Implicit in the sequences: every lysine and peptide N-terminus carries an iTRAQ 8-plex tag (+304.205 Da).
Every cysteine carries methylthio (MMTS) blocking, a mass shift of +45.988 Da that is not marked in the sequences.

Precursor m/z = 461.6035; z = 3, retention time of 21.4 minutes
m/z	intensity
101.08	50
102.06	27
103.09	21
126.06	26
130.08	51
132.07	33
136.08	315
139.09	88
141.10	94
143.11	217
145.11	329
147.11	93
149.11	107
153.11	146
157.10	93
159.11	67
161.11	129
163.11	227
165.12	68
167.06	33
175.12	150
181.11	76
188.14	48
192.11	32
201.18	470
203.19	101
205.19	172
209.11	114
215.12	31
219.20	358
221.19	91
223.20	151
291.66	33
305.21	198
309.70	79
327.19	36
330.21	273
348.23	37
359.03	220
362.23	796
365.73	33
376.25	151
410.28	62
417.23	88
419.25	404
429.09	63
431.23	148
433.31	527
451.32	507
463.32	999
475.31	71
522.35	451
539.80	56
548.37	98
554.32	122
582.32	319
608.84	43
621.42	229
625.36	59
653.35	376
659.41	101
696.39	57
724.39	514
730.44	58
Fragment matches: 451.32: y1 +K, 522.35: y2 +A, 659.41: y3 +H, 330.21: y3²⁺, 730.44: y4 +A, 365.73: y4²⁺, 419.25: b1 +N, 582.32: b2 +Y, 653.35: b3 +A, 724.39: b4 +A, 431.23: b5²⁺ +H, 433.31: y1-H2O, 554.32: a2, 625.36: a3, 696.39: a4, 305.21: tag ion
Possible sequences:
- NYAAHAK, 0.99
PTMs: only the fixed ones; Elemental formula: C48[13C]14H99N17[15N]2O16; Calculated monoisotopic mass: 1381.7928 Da; Intensity explained: 37%; Backbone bonds with an ion: 6 of 6; Precursor neutral mass: 1381.789 Da; Residues the ladder does not order: none

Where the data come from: Species in the dataset: Lupinus albus and Lupinus mutabilis. Sample conditions: material: embryonic axes; time: 96 h in vitro culture; medium: Heller medium. Proteins were digested with trypsin. Acquisition was done on Q Exactive.